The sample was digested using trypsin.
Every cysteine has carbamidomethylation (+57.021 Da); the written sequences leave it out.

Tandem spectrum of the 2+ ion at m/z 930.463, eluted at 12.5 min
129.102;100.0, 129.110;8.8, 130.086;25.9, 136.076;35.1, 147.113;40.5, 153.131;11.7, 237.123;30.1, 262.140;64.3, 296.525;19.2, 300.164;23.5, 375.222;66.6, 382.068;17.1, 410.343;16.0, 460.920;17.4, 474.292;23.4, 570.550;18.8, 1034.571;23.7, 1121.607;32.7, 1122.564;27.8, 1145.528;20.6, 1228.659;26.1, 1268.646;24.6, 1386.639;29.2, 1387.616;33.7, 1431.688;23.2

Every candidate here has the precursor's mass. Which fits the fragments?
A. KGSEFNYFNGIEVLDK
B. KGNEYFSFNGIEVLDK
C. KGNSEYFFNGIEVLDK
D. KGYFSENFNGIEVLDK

Choose B, KGNEYFSFNGIEVLDK.

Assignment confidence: confident, 99%
Labelled peaks:
129.102 y1-H2O
130.086 y1-NH3
136.076 imm Y
147.113 y1
262.140 y2
300.164 b3
375.222 y3
474.292 y4
1034.571 y9
1121.607 y10
1268.646 y11
1386.639 b12
1431.688 y12